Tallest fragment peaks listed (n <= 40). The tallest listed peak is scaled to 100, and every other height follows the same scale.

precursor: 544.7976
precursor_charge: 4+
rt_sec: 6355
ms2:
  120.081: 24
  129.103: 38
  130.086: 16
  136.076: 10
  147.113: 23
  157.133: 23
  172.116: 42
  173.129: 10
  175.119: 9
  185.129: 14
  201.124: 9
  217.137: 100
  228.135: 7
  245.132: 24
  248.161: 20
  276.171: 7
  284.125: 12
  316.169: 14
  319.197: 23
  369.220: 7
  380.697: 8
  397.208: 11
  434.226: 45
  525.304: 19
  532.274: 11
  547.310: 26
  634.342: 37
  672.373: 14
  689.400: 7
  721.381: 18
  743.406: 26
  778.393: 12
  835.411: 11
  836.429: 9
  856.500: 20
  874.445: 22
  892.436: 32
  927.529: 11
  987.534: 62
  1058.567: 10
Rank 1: MIAFKPDALIALGGGSSIDATK
Confidence: secure, 99%
Formula: C97H162N24O30S | Error: +0.2 ppm | Bonds covered: 13 of 21 | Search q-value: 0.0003 | Order not fixed by the main ion series: M1-I2, F4-A8, I10-L12, G15-S16
Matched peaks:
y1: 147.113
y2: 248.161
y3: 319.197
y4: 434.226
y5: 547.310
y6: 634.342
y8: 778.393
y9: 835.411
y10: 892.436
b2: 245.132
b3: 316.169
b8: 874.445
b9: 987.534
y1-18: 129.103
y1-17: 130.086
y8-18^2+: 380.697
a2: 217.137
internal IA-28: 157.133
internal SI-28: 173.129
internal IA: 185.129
internal SI: 201.124
internal LGG: 228.135
internal FK: 276.171
internal PDA: 284.125
internal PDAL: 397.208
Imm-F: 120.081

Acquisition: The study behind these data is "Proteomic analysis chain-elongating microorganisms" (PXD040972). Recorded for this sample: organism: Clostridium kluyveri-dominated enrichment culture; material: cell pellet; medium: mineral medium. Peptides were generated by digestion with trypsin. The fragmentation method was HCD, and the measurements were made on Q Exactive.